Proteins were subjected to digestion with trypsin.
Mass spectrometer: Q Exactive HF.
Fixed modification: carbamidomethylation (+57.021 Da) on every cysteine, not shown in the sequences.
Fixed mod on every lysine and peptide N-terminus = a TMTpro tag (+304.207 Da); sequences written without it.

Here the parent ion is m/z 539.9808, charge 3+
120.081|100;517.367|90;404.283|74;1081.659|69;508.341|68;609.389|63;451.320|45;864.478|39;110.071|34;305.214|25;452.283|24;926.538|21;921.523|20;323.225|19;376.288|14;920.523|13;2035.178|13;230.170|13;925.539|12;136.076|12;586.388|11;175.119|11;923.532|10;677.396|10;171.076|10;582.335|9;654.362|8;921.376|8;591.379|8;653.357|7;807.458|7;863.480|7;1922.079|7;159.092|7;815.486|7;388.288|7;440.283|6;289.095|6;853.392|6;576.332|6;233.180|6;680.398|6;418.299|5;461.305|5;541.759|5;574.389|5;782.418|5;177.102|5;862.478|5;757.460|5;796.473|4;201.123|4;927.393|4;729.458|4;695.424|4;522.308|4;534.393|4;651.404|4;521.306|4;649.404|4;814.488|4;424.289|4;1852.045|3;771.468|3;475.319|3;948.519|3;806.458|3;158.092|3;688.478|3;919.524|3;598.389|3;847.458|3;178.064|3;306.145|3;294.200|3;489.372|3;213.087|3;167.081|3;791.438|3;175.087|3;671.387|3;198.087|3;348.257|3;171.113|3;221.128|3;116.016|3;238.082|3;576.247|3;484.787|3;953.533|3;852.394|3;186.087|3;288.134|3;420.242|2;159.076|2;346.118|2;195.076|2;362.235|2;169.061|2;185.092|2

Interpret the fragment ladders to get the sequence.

The precursor at m/z 539.9808 with charge 3+ has a neutral mass of 1616.921 Da.

For the y series, read from the C-terminus and start from water plus a proton (19.018):
y1 451.320: +432.302 = K(+304.21)
y2 508.341: +57.021 = G
y3 609.389: +101.048 = T
The last y ion falls 1008.54 short of MH+, which corresponds to a stretch of undetermined residues

Reading the b ions from the N-terminus, with a proton (1.007) as the start:
b1 404.283: +403.276 = V with the terminal +304.21
b2 517.367: +113.084 = L/I
b3 677.396: +160.029 = C(+57.02)
b5 862.478: +185.082 = perhaps A + N, or G + Q (order unknown)

The complement of y 609.389 lies 147.07 from b 862.478: F

The steps fix VLC{185.082}FTGK, where a mass stands for residues that they leave open. Mass does not tell L from I, so L stands for either.

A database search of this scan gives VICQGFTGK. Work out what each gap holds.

185.082 Da is QG, whose residues add up to 185.080.
Peptide mass: 1616.921 Da (calculated).

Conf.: 0.99
Identified fragments: 120.081: imm F, 158.092: internal QG-CO, 159.076: internal TG, 186.087: internal QG, 288.134: internal GFT-H2O, 289.095: internal CQ, 305.214: cleaved tag, 306.145: internal GFT, 346.118: internal CQG, 376.288: a1, 404.283: b1, 451.320: y1, 489.372: a2, 508.341: y2, 517.367: b2, 591.379: y3-H2O, 609.389: y3, 649.404: a3, 677.396: b3, 862.478: b5, 923.532: y6-H2O